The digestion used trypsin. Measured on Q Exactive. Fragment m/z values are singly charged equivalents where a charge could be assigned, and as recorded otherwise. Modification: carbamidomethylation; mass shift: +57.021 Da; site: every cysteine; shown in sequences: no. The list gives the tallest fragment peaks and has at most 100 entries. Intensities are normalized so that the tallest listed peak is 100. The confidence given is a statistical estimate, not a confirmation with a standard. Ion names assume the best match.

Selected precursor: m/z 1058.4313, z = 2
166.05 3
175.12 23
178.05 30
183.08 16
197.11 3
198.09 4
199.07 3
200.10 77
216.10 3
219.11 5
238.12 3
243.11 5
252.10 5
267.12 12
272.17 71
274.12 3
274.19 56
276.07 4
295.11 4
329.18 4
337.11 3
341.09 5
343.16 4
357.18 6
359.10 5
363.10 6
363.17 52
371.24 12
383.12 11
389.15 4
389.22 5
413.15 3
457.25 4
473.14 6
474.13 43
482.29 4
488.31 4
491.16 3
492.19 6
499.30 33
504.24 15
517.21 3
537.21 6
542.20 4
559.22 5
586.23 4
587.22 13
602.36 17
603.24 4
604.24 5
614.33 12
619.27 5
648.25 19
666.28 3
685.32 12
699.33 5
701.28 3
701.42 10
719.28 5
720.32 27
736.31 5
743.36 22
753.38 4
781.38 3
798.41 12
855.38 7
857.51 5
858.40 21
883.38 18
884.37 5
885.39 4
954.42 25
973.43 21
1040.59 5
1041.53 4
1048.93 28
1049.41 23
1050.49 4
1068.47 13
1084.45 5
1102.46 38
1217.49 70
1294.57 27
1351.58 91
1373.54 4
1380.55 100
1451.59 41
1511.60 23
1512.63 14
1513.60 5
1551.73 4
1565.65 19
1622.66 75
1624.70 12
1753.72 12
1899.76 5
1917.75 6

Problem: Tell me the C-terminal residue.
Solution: Arginine, symbol R.

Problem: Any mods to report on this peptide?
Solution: None to report.

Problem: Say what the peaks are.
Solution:
mz,ion
175.12,y1
272.17,y2
371.24,y3
499.30,y4
614.33,y5
743.36,y6
858.40,y7
973.43,y8
1102.46,y9
1217.49,y10
1380.55,y11
1451.59,y12
1565.65,y13
1622.66,y14
200.10,b2
363.17,b3
736.31,b7
1084.45,y9-H2O
1899.76,y16-NH3
183.08,b2-NH3
648.25,b6-NH3
719.28,b7-NH3
1049.41,p-H2O++
243.11,internal GNA
267.12,internal YM-CO
295.11,internal YM
343.16,internal DQV

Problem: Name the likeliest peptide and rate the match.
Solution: AQYMGNAYDEDDEDQVPR, probability 0.99

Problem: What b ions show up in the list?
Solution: b2, b3 and b7.

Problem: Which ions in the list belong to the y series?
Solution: y1, y2, y3, y4, y5, y6, y7, y8, y9, y10, y11, y12, y13 and y14.

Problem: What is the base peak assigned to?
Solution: The peak at m/z 1380.55 belongs to y11, i.e. the last 11 residues (YDEDDEDQVPR), charge 1+.